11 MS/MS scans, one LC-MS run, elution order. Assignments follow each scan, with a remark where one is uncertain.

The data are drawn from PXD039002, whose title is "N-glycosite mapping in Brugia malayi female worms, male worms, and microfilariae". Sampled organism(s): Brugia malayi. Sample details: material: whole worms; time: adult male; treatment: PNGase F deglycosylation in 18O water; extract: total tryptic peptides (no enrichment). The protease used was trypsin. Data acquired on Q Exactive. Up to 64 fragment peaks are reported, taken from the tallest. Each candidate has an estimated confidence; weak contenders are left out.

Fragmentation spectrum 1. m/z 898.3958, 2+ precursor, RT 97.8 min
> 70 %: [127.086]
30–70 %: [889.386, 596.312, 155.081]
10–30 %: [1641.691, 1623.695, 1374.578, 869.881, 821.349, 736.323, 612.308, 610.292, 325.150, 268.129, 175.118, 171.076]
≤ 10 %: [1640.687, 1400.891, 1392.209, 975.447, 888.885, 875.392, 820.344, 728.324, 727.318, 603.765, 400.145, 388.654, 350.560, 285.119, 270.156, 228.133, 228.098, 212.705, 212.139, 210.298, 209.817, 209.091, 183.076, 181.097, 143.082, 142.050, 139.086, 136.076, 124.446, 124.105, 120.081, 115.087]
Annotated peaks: 175.12 -> y1 +R; 612.31 -> y6; 975.45 -> y9 +FTD; 1374.58 -> y14; 736.32 -> y15(2+) +P; 869.88 -> y18(2+) +PP(+15.99)G; 155.08 -> b2 +GP; 268.13 -> b3 +P(+15.99); 325.15 -> b4 +G; 270.16 -> y2-H2O; 727.32 -> y15-H2O(2+); 1623.70 -> y17-H2O; 127.09 -> a2; 889.39 -> p-H2O(2+); 143.08 -> internal-P(+15.99)G-CO; 171.08 -> internal-P(+15.99)G; 228.10 -> internal-P(+15.99)GG; 285.12 -> internal-P(+15.99)GGG; 400.15 -> internal-P(+15.99)GGGD; 120.08 -> imm. F
Matches:
#1 GPP(+15.99)GPP(+15.99)GGGDFTDGPP(+15.99)GP(+15.99)R (long shot)
#2 GPP(+15.99)GPP(+15.99)GGGDFTDGP(+15.99)P(+15.99)GPR (long shot)
These differ only in where the modification sits.

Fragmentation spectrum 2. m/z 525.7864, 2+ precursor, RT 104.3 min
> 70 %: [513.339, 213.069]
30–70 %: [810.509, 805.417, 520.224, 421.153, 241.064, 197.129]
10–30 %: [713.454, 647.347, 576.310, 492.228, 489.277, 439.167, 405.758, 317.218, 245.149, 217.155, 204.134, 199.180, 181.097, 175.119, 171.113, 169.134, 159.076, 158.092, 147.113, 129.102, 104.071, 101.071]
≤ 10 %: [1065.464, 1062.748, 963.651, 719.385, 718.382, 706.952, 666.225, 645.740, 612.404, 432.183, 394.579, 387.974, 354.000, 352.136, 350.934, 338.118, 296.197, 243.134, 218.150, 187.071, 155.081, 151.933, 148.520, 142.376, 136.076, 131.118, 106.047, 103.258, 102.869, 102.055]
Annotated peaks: 147.11 -> y1 +K; 204.13 -> y2 +G; 317.22 -> y3 +I; 513.34 -> y5 +PV; 612.40 -> y6 +V; 713.45 -> y7 +T; 810.51 -> y8 +P; 405.76 -> y8(2+); 241.06 -> b2 +C(+39.99)P; 338.12 -> b3 +P; 439.17 -> b4 +T; 129.10 -> y1-H2O; 421.15 -> b4-H2O; 520.22 -> b5-H2O; 213.07 -> a2; 169.13 -> internal-VP-CO; 171.11 -> internal-IG; 197.13 -> internal-VP; 296.20 -> internal-VPV
Matches:
#1 C(+39.99)PPTVPVIGK (likely)

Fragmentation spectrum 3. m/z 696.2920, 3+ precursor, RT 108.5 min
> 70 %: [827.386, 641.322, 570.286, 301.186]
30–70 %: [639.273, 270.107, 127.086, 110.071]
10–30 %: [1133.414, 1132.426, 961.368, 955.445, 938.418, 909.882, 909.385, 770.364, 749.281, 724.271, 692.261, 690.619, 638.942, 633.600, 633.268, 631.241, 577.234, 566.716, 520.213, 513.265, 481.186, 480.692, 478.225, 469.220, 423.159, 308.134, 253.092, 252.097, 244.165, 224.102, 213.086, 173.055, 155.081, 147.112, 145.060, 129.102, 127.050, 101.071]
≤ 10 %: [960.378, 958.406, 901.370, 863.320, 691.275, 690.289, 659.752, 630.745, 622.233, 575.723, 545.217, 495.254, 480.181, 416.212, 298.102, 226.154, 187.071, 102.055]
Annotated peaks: 147.11 -> y1 +K; 244.17 -> y2 +P; 301.19 -> y3 +G; 416.21 -> y4 +D; 513.27 -> y5 +P; 570.29 -> y6 +G; 641.32 -> y7 +A; 770.36 -> y8 +E; 827.39 -> y9 +G; 955.45 -> y10 +Q; 478.23 -> y10(2+); 909.39 -> y19(2+); 638.94 -> y20(3+) +P; 173.06 -> b2 +DG; 270.11 -> b3 +P; 577.23 -> b6 +P(+15.99)GH; 692.26 -> b7 +D; 749.28 -> b8 +G; 960.38 -> b10 +PN; 480.69 -> b10(2+); 1132.43 -> b12 +GD; 566.72 -> b12(2+); 630.75 -> b13(2+) +Q; 129.10 -> y1-H2O; 226.15 -> y2-H2O; 495.25 -> y5-H2O; 938.42 -> y10-NH3; 469.22 -> y10-H2O(2+); 252.10 -> b3-H2O; 622.23 -> b13-NH3(2+); 145.06 -> a2; 690.29 -> p-H2O(3+); 690.62 -> p-NH3(3+); 127.09 -> internal-GP-CO; 155.08 -> internal-GP; 187.07 -> internal-GE; 213.09 -> internal-PD; 253.09 -> internal-HD; 308.13 -> internal-P(+15.99)GH; 423.16 -> internal-P(+15.99)GHD; 480.18 -> internal-P(+15.99)GHDG; 520.21 -> internal-PP(+15.99)GHD; 101.07 -> imm. Q; 102.06 -> imm. E; 110.07 -> imm. H; 631.24 -> b13(2+) isotope; 639.27 -> y20(3+) isotope; 909.88 -> y19(2+) isotope
Matches:
#1 DGPP(+15.99)GHDGPNGDQGEAGPDGPK (likely)

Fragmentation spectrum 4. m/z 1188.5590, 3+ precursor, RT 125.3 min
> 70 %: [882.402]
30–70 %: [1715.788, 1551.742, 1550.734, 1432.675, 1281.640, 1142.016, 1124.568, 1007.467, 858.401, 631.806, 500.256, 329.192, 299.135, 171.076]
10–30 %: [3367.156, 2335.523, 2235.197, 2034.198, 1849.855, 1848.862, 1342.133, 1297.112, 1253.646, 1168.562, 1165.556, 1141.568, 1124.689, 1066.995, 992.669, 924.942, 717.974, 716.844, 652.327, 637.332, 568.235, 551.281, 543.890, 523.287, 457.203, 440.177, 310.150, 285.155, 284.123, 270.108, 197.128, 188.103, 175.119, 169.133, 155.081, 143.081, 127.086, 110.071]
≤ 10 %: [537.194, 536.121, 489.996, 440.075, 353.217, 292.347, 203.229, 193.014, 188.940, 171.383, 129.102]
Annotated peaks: 175.12 -> y1 +R; 329.19 -> y3 +PG; 500.26 -> y5 +GN; 882.40 -> y9; 1165.56 -> y12 +P(+15.99)GL; 631.81 -> y13(2+) +P; 1432.68 -> y15 +P(+15.99)G; 716.84 -> y15(2+); 1715.79 -> y18 +PGE; 858.40 -> y18(2+); 1007.47 -> y21(2+) +P(+15.99)GQ; 1142.02 -> y24(2+) +PGD; 1168.56 -> b12; 1281.64 -> b13 +L; 1550.73 -> b16 +PGD; 1848.86 -> b19 +P(+15.99)GQ; 924.94 -> b19(2+); 1253.65 -> a13; 127.09 -> internal-PG-CO; 143.08 -> internal-P(+15.99)G-CO; 155.08 -> internal-PG; 171.08 -> internal-P(+15.99)G; 270.11 -> internal-PGD; 284.12 -> internal-PGE; 299.14 -> internal-P(+15.99)GQ; 440.18 -> internal-PGDP(+15.99)G; 551.28 -> internal-P(+15.99)GPP(+15.99)GL; 568.24 -> internal-PGDP(+15.99)GQ; 1551.74 -> b16 isotope; 1849.86 -> b19 isotope
Matches:
#1 GEP(+15.99)GRPASSTP(+15.99)VLPGDP(+15.99)GQPGEP(+15.99)GPP(+15.99)GLP(+15.99)GPDGNPGR (long shot)
#2 GEP(+15.99)GRP(+15.99)ASSTPVLPGDP(+15.99)GQPGEP(+15.99)GPP(+15.99)GLP(+15.99)GPDGNPGR (long shot)
These differ only in where the modification sits.

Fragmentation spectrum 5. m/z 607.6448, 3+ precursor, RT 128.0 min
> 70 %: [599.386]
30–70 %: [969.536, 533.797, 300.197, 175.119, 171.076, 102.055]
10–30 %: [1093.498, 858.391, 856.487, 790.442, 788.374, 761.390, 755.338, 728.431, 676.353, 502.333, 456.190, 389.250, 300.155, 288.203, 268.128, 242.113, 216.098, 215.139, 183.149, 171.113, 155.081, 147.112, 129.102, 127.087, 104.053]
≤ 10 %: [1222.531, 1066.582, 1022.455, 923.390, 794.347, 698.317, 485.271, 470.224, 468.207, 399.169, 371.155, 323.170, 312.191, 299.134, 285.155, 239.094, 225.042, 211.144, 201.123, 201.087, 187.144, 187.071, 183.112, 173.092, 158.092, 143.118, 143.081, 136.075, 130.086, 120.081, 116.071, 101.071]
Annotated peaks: 175.12 -> y1 +R; 288.20 -> y2 +L; 389.25 -> y3 +T; 502.33 -> y4 +L; 599.39 -> y5 +P; 300.20 -> y5(2+); 728.43 -> y6 +E; 856.49 -> y8 +GA; 969.54 -> y9 +P(+15.99); 485.27 -> y9(2+); 1066.58 -> y10 +P; 533.80 -> y10(2+); 676.35 -> y13(2+) +PMG; 761.39 -> y15(2+) +P(+15.99)G; 171.11 -> b2 +IG; 300.16 -> b3 +E; 470.22 -> b5 +P(+15.99)G; 698.32 -> b7 +PM; 755.34 -> b8 +G; 1022.46 -> b11 +PP(+15.99)G; 1093.50 -> b12 +A; 1222.53 -> b13 +E; 158.09 -> y1-NH3; 143.12 -> a2; 127.09 -> internal-GP-CO; 143.08 -> internal-P(+15.99)G-CO; 155.08 -> internal-GP; 171.08 -> internal-P(+15.99)G; 173.09 -> internal-AE-CO; 183.15 -> internal-PL-CO; 187.07 -> internal-GE; 187.14 -> internal-LT-CO; 201.09 -> internal-AE; 211.14 -> internal-PL; 215.14 -> internal-LT; 242.11 -> internal-P(+15.99)GA; 268.13 -> internal-P(+15.99)GP; 312.19 -> internal-PLT; 371.16 -> internal-P(+15.99)GAE; 399.17 -> internal-P(+15.99)GPM; 456.19 -> internal-P(+15.99)GPMG; 468.21 -> internal-PP(+15.99)GAE; 102.06 -> imm. E; 104.05 -> imm. M
Matches:
#1 IGEP(+15.99)GPMGPP(+15.99)GAEPLTLR (likely)

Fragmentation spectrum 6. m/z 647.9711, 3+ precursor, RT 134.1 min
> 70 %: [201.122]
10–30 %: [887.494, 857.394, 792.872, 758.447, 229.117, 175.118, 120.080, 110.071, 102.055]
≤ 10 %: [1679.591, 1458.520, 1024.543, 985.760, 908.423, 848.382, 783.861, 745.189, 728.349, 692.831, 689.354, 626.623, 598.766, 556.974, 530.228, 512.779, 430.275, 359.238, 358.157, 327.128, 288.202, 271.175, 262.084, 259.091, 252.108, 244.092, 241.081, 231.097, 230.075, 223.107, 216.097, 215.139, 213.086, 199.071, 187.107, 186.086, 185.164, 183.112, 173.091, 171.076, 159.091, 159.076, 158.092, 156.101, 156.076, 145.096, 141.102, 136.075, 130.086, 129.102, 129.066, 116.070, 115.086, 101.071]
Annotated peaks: 175.12 -> y1 +R; 288.20 -> y2 +L; 359.24 -> y3 +A; 430.28 -> y4 +A; 758.45 -> y7 +SQL; 887.49 -> y8 +E; 1024.54 -> y9 +H; 512.78 -> y9(2+); 692.83 -> y12(2+) +NMN(+0.98); 728.35 -> y13(2+) +A; 792.87 -> y14(2+) +E; 857.39 -> y15(2+) +E; 229.12 -> b2 +DI; 358.16 -> b3 +E; 158.09 -> y1-NH3; 271.18 -> y2-NH3; 783.86 -> y14-H2O(2+); 848.38 -> y15-H2O(2+); 201.12 -> a2; 186.09 -> internal-AN; 216.10 -> internal-SQ; 231.10 -> internal-EE-CO; 241.08 -> internal-EE-H2O; 259.09 -> internal-EE; 101.07 -> imm. Q; 102.06 -> imm. E; 110.07 -> imm. H
Matches:
#1 DIEEANMN(+0.98)HESQLAALR (toss-up)
#2 DIEEAN(+0.98)MNHESQLAALR (toss-up)
These differ only in where the modification sits.

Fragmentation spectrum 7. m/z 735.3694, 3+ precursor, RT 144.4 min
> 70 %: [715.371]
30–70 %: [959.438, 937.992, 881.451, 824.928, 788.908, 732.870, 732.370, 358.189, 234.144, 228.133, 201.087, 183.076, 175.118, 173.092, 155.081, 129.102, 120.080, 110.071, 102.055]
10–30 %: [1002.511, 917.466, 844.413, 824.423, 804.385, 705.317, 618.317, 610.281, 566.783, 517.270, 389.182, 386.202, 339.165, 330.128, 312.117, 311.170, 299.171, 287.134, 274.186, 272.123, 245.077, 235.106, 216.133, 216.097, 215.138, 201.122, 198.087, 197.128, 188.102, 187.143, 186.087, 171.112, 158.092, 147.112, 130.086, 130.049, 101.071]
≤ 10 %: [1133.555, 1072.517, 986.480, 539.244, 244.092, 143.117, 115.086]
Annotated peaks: 175.12 -> y1 +R; 274.19 -> y2 +V; 517.27 -> y4 +NE; 618.32 -> y5 +T; 715.37 -> y6 +P; 358.19 -> y6(2+); 844.41 -> y7 +E; 959.44 -> y8 +D; 1072.52 -> y9 +L; 272.12 -> b3 +VGD; 705.32 -> b7; 804.39 -> b8 +V; 917.47 -> b9 +I; 158.09 -> y1-NH3; 386.20 -> y3-NH3; 129.10 -> a2; 287.13 -> internal-SQA; 299.17 -> internal-QAV; 101.07 -> imm. Q; 102.06 -> imm. E; 120.08 -> imm. F
Matches:
#1 VGDFSQAVINTLDEPTNEVR (near certain)
Mods: none | Share of listed intensity explained: 38% | Cleavages seen: 12 of 19

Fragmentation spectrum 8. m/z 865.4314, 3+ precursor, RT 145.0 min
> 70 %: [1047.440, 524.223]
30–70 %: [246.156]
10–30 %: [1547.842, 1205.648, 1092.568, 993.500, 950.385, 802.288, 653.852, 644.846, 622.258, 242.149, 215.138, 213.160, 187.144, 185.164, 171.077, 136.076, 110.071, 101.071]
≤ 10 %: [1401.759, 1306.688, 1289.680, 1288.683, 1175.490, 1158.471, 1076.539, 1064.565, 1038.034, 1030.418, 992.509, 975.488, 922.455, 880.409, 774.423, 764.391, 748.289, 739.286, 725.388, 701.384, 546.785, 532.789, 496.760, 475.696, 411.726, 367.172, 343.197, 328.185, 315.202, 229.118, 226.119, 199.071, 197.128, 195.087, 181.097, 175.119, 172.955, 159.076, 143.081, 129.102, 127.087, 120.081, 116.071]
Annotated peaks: 175.12 -> y1 +R; 246.16 -> y2 +A; 181.10 -> y3(2+) +D; 622.26 -> y5 +C(+57.02)T; 213.16 -> b2 +IV; 328.19 -> b3 +D; 764.39 -> b7; 922.46 -> b9 +GT; 993.50 -> b10 +A; 1092.57 -> b11 +V; 546.79 -> b11(2+); 1205.65 -> b12 +I; 1306.69 -> b13 +T; 653.85 -> b13(2+); 1547.84 -> b15 +LQ; 774.42 -> b15(2+); 975.49 -> b10-H2O; 1288.68 -> b13-H2O; 644.85 -> b13-H2O(2+); 1401.76 -> b14-H2O; 701.38 -> b14-H2O(2+); 185.16 -> a2; 1064.57 -> a11; 343.20 -> internal-TLQ; 367.17 -> internal-AHGT; 101.07 -> imm. Q; 110.07 -> imm. H; 1289.68 -> b13-H2O isotope
Matches:
#1 IVDLDAHGTAVITLQPPNN(+0.98)C(+57.02)TDAR at M+2 (toss-up)
#2 IVDLDAHGTAVITLQPPN(+0.98)NC(+57.02)TDAR at M+2 (long shot)

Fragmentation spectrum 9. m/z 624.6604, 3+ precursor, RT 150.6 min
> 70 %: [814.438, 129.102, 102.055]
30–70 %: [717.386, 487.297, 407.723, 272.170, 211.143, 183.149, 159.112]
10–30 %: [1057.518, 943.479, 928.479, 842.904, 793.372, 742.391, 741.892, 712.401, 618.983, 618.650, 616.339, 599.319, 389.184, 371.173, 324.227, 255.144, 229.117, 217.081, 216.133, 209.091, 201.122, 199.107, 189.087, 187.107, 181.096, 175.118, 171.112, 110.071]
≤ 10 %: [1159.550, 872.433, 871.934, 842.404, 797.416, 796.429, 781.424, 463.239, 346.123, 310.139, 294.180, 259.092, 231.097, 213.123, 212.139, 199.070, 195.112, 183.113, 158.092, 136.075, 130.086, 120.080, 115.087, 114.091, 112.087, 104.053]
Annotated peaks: 175.12 -> y1 +R; 272.17 -> y2 +P; 487.30 -> y4 +SK; 616.34 -> y5 +E; 717.39 -> y6 +T; 814.44 -> y7 +P; 407.72 -> y7(2+); 943.48 -> y8 +E; 1159.55 -> y10 +SE; 741.89 -> y13(2+) +PLL; 871.93 -> y15(2+) +ME; 389.18 -> b3 +KME; 599.32 -> b5 +PL; 712.40 -> b6 +L; 928.48 -> b8 +SE; 1057.52 -> b9 +E; 158.09 -> y1-NH3; 255.14 -> y2-NH3; 796.43 -> y7-H2O; 797.42 -> y7-NH3; 463.24 -> y8-H2O(2+); 371.17 -> b3-H2O; 781.42 -> b7-H2O; 618.65 -> p-NH3(3+); 324.23 -> internal-PLL; 346.12 -> internal-SEE; 102.06 -> imm. E; 104.05 -> imm. M; 112.09 -> imm. R-NH3; 618.98 -> p-NH3(3+) isotope; 742.39 -> y13(2+) isotope; 872.43 -> y15(2+) isotope
Matches:
#1 KMEPLLSEEPTESKPR at M+1 (near certain)
Mods: none | Share of listed intensity explained: 51% | Cleavages seen: 11 of 15

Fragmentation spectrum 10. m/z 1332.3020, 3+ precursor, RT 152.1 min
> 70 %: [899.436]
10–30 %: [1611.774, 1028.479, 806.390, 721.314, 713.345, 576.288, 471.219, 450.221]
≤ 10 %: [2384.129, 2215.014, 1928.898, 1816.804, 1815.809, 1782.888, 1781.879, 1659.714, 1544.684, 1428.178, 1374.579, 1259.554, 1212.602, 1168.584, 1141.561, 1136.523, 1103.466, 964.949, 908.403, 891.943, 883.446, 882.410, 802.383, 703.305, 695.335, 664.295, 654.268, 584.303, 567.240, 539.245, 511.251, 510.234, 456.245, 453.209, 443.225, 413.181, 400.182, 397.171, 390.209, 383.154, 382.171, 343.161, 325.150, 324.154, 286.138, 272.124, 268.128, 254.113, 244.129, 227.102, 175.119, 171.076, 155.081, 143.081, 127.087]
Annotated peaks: 175.12 -> y1 +R; 390.21 -> y3 +SQ; 576.29 -> y4 +W; 802.38 -> y6 +PE; 899.44 -> y7 +P; 450.22 -> y7(2+); 1028.48 -> y8 +E; 1141.56 -> y9 +I; 1212.60 -> y10 +A; 1611.77 -> y14; 806.39 -> y14(2+); 1781.88 -> y16 +GL; 155.08 -> b2 +GP; 268.13 -> b3 +P(+15.99); 325.15 -> b4 +G; 721.31 -> b8; 1103.47 -> b12; 1259.55 -> b14 +GV; 1374.58 -> b15 +D; 1544.68 -> b17 +GI; 1659.71 -> b18 +D; 1815.81 -> b20 +GV; 1928.90 -> b21 +I; 2384.13 -> b26; 882.41 -> y7-NH3; 703.31 -> b8-H2O; 127.09 -> a2; 143.08 -> internal-P(+15.99)G-CO; 171.08 -> internal-P(+15.99)G; 227.10 -> internal-EP; 272.12 -> internal-DGV; 286.14 -> internal-DGI; 324.15 -> internal-EPP; 343.16 -> internal-GIDG; 383.15 -> internal-P(+15.99)GPD; 397.17 -> internal-PP(+15.99)GE; 400.18 -> internal-P(+15.99)GTQ; 413.18 -> internal-PEW; 471.22 -> internal-P(+15.99)GTQA; 510.23 -> internal-PPEW; 539.25 -> internal-P(+15.99)GPDGV; 567.24 -> internal-P(+15.99)GPP(+15.99)GE; 584.30 -> internal-P(+15.99)GTQAI; 1782.89 -> y16 isotope; 1816.80 -> b20 isotope
Matches:
#1 GPP(+15.99)GPP(+15.99)GEP(+15.99)GPDGVDGIDGVIGDIGLP(+15.99)GTQAIEPPEWSQR (likely)

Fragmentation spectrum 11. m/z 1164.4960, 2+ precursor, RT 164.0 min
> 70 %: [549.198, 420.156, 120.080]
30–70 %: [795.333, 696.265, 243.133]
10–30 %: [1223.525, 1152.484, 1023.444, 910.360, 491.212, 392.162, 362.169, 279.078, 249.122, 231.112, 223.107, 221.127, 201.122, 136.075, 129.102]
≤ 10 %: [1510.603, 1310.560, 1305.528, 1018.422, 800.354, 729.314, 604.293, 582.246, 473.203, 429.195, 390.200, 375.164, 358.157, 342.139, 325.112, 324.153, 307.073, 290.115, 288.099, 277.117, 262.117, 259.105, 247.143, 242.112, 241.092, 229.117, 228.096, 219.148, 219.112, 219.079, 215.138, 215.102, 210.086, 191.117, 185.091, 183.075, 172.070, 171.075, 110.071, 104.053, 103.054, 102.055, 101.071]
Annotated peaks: 223.11 -> y2 +FG; 324.15 -> y3 +T; 582.25 -> y6 +NGS; 729.31 -> y7 +F; 800.35 -> y8 +A; 1018.42 -> y10 +SM; 1305.53 -> y13 +EAS; 307.07 -> b2 +C(+39.99)Y; 420.16 -> b3 +I; 549.20 -> b4 +E; 696.27 -> b5 +F; 795.33 -> b6 +V; 910.36 -> b7 +D; 1023.44 -> b8 +I; 1152.48 -> b9 +E; 1223.53 -> b10 +A; 1310.56 -> b11 +S; 1510.60 -> b13-H2O; 279.08 -> a2; 392.16 -> a3; 172.07 -> internal-NG; 191.12 -> internal-AF-CO; 201.12 -> internal-DI-CO; 215.10 -> internal-VD; 215.14 -> internal-IE-CO; 219.08 -> internal-SM; 219.11 -> internal-AF; 219.15 -> internal-FV-CO; 221.13 -> internal-TF-CO; 229.12 -> internal-DI; 231.11 -> internal-TF-H2O; 243.13 -> internal-IE; 247.14 -> internal-FV; 249.12 -> internal-TF; 259.11 -> internal-EF-H2O; 262.12 -> internal-FN; 277.12 -> internal-EF; 290.12 -> internal-SMA; 358.16 -> internal-DIE; 362.17 -> internal-FVD; 390.20 -> internal-IEF; 429.20 -> internal-DIEA; 491.21 -> internal-EFVD; 102.06 -> imm. E; 104.05 -> imm. M; 120.08 -> imm. F; 136.08 -> imm. Y
Matches:
#1 C(+39.99)YIEFVDIEASSMAFNGSTFG (likely)